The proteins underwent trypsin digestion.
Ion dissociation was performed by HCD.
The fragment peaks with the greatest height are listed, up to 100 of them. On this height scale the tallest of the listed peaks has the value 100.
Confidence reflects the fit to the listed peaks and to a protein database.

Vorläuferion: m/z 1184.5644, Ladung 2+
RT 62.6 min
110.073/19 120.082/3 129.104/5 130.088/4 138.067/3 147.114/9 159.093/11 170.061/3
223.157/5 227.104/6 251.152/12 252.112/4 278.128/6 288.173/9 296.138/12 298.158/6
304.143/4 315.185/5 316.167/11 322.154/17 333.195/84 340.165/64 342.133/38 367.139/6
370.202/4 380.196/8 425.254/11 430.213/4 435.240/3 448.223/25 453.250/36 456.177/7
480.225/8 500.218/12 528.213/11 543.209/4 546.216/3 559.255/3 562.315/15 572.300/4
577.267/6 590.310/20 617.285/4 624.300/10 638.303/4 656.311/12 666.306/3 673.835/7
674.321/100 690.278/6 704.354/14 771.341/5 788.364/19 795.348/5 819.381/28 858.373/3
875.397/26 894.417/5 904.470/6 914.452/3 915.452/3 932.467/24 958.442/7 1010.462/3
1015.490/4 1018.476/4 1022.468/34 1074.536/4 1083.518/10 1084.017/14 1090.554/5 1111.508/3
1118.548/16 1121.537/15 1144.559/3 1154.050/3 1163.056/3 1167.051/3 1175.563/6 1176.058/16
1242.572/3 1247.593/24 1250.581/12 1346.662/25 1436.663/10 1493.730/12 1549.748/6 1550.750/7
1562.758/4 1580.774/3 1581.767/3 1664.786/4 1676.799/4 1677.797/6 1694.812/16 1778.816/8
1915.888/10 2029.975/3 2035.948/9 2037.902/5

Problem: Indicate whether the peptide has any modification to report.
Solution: The answer is no.

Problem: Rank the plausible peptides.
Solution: TTHLHNDLWEVFSNPEDWK
Confidence in the match: secure, 99%

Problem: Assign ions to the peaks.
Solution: 110.073 is H immonium | 120.082 is F immonium | 129.104 is y1-H2O | 130.088 is y1-NH3 | 147.114 is y1 | 159.093 is W immonium | 223.157 is internal-HL-CO | 227.104 is internal-PE | 251.152 is internal-HL | 252.112 is internal-HN | 315.185 is y2-H2O | 316.167 is y2-NH3 | 322.154 is b3-H2O | 333.195 is y2 | 340.165 is b3 | 342.133 is internal-PED | 367.139 is internal-HND | 425.254 is a4 | 430.213 is y3-H2O | 435.240 is b4-H2O | 448.223 is y3 | 453.250 is b4 | 456.177 is internal-NPED | 480.225 is internal-LHND | 528.213 is internal-PEDW | 559.255 is y4-H2O | 562.315 is a5 | 572.300 is b5-H2O | 577.267 is y4 | 590.310 is b5 | 617.285 is y10-NH3^2+ | 624.300 is b10^2+ | 656.311 is y5-H2O | 673.835 is b11^2+ | 674.321 is y5 | 704.354 is b6 | 771.341 is y6-NH3 | 788.364 is y6 | 819.381 is b7 | 858.373 is y7-NH3 | 875.397 is y7 | 904.470 is a8 | 914.452 is b8-H2O | 915.452 is b8-H2O M+1 | 932.467 is b8 | 958.442 is y15^2+ | 1018.476 is b17^2+ | 1022.468 is y8 | 1083.518 is y17^2+ | 1084.017 is y17^2+ M+1 | 1090.554 is a9 | 1111.508 is b18^2+ | 1118.548 is b9 | 1121.537 is y9 | 1175.563 is p-H2O^2+ | 1176.058 is p-NH3^2+ | 1247.593 is b10 | 1250.581 is y10 | 1346.662 is b11 | 1436.663 is y11 | 1493.730 is b12 | 1549.748 is y12 | 1550.750 is y12 M+1 | 1562.758 is b13-H2O | 1580.774 is b13 | 1581.767 is b13 M+1 | 1664.786 is y13 | 1676.799 is b14-H2O | 1677.797 is b14-H2O M+1 | 1694.812 is b14 | 1778.816 is y14 | 1915.888 is y15 | 2035.948 is b17

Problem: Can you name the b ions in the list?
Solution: b3, b4, b5, b6, b7, b8, b9, b10, b11, b12, b13, b14, b17 and b18.